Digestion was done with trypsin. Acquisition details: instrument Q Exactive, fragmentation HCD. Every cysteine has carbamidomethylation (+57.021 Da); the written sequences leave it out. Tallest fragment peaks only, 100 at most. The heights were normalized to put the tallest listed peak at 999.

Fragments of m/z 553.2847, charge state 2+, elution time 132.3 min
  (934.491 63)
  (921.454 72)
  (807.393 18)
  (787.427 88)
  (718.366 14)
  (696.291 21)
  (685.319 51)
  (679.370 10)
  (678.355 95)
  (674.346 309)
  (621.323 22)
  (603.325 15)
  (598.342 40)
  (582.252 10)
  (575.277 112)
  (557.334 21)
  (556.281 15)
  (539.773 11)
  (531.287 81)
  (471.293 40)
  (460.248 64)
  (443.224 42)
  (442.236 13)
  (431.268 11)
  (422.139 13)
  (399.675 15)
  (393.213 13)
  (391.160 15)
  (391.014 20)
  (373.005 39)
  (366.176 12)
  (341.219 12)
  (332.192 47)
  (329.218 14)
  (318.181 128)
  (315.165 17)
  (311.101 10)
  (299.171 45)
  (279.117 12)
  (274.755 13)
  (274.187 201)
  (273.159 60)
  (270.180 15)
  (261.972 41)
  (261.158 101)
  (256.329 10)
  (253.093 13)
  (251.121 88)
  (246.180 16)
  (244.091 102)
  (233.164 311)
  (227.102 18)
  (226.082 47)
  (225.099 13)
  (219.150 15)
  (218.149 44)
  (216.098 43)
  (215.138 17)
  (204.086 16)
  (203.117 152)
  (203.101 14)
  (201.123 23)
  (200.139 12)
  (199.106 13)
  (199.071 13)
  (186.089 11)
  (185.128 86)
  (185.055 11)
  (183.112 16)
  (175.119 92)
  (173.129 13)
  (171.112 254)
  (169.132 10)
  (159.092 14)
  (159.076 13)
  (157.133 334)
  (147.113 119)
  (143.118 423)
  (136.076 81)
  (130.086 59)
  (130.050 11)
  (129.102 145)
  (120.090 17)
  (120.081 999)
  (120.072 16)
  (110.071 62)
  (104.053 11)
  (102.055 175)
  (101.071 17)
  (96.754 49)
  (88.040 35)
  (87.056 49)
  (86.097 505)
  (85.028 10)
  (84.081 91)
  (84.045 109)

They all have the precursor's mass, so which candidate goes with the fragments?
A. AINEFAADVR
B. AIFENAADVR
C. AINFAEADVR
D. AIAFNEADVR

A, i.e. AINEFAADVR.

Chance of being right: 0.99
Matched peaks: immonium E-H2O = 84.045; immonium L/I = 86.097; immonium N = 87.056; immonium D = 88.040; immonium E = 102.055; immonium F = 120.081; a2+ = 157.133; y1+ = 175.119; b2+ = 185.128; int(NE-CO) = 216.098; int(NE-H2O) = 226.082; int(NE) = 244.091; y2+ = 274.187; b3+ = 299.171; int(NEF) = 391.160; y4-H2O+ = 442.236; y4-NH3+ = 443.224; y4+ = 460.248; y5+ = 531.287; b5+ = 575.277; y6+ = 678.355; y7+ = 807.393; y8+ = 921.454
Another precursor seems to contribute: AVFIVDQNAK, 2+, precursor 552.81. Ions: y1+ = 147.113; b2+ = 171.112; y2+ = 218.149; b3+ = 318.181; y3+ = 332.192; b4+ = 431.268; y6+ = 674.346; y7+ = 787.427; y8+ = 934.491